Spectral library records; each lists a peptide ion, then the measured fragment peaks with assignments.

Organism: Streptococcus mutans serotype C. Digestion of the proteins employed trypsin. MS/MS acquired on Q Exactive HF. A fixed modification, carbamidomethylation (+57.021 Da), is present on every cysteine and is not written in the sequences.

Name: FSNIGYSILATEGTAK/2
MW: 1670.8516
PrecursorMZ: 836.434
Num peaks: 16
120.08 729 Imm-F
136.08 205 Imm-Y
200.14 188 y2-H2O
217.00 826
331.14 209 b3-H2O
349.15 585 b3
376.22 147 y4
434.24 187
606.31 210 y6
677.34 533 y7
790.43 546 y8
903.51 167 y9
990.55 249 y10
1153.62 491 y11
1210.65 999 y12
1211.63 746
Confidence in the match: 99%

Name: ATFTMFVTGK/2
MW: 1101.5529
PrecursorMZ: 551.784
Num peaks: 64
83.06 50
84.04 101
84.08 319 Imm-K-NH3
86.10 473
100.08 194
101.07 41
102.06 77
104.05 61 Imm-M
110.06 49
110.07 53
120.08 999 Imm-F
127.09 224
129.10 293 y1-H2O
130.07 45
130.09 80 y1-NH3
136.08 295
145.10 291 a2
147.11 149 y1
155.08 52 b2-H2O
159.09 100
173.09 174 b2
173.13 37 VT-CO internal
175.09 56
175.12 97
176.11 63
185.16 43
186.09 35
201.12 87 VT internal
204.13 151 y2
216.53 89
217.08 37
219.15 33
221.13 213 TF-CO internal
229.12 59
231.11 104 TF-H2O internal
233.10 50 TM internal
235.11 78
249.12 135 TF internal
249.16 42
263.10 35
279.12 57 MF internal
302.15 60 b3-H2O
303.66 44
305.18 390 y3
342.13 61
348.19 44 FVT internal
362.15 56 FTM-H2O internal
380.16 106 FTM internal
404.25 158 y4
455.22 38
479.23 38 TMFV internal
499.24 22
510.28 43
682.36 248 y6
687.41 71
739.35 40
740.36 45
755.37 41
765.38 22
783.41 299 y7
793.39 22
808.40 61
930.47 134 y8
931.47 23
Confidence in the match: 99%